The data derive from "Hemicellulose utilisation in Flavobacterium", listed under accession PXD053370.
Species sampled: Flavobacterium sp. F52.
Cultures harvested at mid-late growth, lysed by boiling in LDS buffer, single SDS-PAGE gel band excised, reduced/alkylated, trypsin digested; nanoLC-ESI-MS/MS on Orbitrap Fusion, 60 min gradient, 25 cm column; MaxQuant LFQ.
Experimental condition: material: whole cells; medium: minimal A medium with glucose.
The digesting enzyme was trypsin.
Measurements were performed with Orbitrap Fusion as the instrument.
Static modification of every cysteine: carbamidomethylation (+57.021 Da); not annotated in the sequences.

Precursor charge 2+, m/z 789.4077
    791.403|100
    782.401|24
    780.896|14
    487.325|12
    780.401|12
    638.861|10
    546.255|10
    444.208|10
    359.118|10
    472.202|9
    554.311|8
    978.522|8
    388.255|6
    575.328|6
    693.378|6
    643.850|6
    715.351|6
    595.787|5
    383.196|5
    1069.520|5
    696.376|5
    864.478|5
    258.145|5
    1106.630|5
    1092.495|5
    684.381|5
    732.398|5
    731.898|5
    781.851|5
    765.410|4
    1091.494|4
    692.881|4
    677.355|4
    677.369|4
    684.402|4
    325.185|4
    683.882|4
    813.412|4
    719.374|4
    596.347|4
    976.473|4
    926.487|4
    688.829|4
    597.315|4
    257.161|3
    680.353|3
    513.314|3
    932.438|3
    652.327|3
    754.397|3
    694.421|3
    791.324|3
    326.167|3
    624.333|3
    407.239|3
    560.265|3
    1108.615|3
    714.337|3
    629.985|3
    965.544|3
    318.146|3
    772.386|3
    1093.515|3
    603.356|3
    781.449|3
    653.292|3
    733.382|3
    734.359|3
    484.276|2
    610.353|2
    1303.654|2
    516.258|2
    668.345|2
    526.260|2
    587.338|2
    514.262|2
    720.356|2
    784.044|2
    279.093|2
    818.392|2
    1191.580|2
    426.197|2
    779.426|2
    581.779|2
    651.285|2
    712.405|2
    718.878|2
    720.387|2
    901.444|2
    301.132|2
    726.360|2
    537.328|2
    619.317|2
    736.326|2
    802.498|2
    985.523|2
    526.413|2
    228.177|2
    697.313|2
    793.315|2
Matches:
- DADGIKNVYDVLQK	0.99
Modifications: none | Molecular formula: C69H112N18O24 | Theoretical neutral mass: 1576.8097 Da | Precursor error: -5.6 ppm | Explained intensity: 34% | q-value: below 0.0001
What each peak is:
  780.90 precursor-17^2+
  487.33 y(4)
  780.40 precursor-18^2+
  638.86 y(11)^2+
  546.26 b(10)^2+
  444.21 a(5)
  359.12 b(4)
  472.20 b(5)
  978.52 y(8)
  388.26 y(3)
  595.79 b(11)^2+
  696.38 y(12)^2+
  864.48 y(7)
  258.15 y(2)-17
  1106.63 y(9)
  1092.50 b(10) M+1
  732.40 y(13)^2+ M+1
  731.90 y(13)^2+
  765.41 y(6)
  1091.49 b(10)
  813.41 b(8)
  976.47 b(9)
  257.16 y(2)-18
  652.33 b(12)^2+
  714.34 b(7)
  610.35 y(10)^2+
  1303.65 b(12)
  697.31 b(7)-17